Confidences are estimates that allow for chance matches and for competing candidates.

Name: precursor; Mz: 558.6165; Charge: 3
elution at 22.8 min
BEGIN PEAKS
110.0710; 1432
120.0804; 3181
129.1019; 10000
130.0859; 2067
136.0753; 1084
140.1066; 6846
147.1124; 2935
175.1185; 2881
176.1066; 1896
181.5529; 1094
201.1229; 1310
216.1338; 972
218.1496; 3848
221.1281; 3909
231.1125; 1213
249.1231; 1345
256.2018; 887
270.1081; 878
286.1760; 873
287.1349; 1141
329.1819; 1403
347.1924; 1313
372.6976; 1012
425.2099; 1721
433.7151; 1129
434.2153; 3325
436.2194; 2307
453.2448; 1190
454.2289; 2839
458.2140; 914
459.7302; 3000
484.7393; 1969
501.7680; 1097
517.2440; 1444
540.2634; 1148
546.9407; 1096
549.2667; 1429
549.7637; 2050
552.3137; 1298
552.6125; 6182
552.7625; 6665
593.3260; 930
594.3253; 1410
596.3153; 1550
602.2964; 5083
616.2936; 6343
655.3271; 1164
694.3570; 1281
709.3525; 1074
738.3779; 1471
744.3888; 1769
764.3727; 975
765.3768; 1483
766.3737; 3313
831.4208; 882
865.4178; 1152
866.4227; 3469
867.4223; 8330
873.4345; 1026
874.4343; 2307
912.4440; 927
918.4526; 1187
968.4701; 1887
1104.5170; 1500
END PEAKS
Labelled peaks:
y1: 147.1124
y2: 218.1496
y3: 347.1924
y6: 616.2936
y7: 744.3888
y7++: 372.6976
y8: 831.4208
y9: 918.4526
y9++: 459.7302
y10++: 517.2440
y11: 1104.5170
y11++: 552.7625
y12++: 602.2964
y13++: 694.3570
b3: 287.1349
b15++: 764.3727
y1-H2O: 129.1019
y1-NH3: 130.0859
y2-NH3: 201.1229
y3-H2O: 329.1819
b3-NH3: 270.1081
b4-H2O: 453.2448
b4-NH3: 454.2289
b5-H2O: 552.3137
b7-H2O: 738.3779
b9-H2O: 912.4440
b13-H2O++: 655.3271
prec-H2O+++: 552.6125
int(SK): 216.1338
int(TK(+56.03)): 286.1760
Ranked matches: {"QGTK(+56.03)VADSSKGPDEAK": "90%"}
Modifications: propionylation on K4 | Elemental formula: C69H116N20O28 | Error: +0.5 ppm | Share of listed intensity explained: 50% | Protein match: Heterogeneous nuclear ribonucleoprotein Q (SYNCRIP, O60506) | Observed mass: 1672.828 Da | Residues whose order the peaks leave open: Q1-T3, G11-D13

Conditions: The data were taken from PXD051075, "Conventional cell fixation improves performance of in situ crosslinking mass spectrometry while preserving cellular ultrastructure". Species listed for the study: Escherichia coli and Homo sapiens. The sample: strain: A549; material: cells; treatment: no fixation; dose: 1 mM labeling reagent; time: 30 min labeling; medium: Ham's F-12K with 10% FBS. Enzyme: trypsin. Spectra from Orbitrap Eclipse, fragmentation method HCD.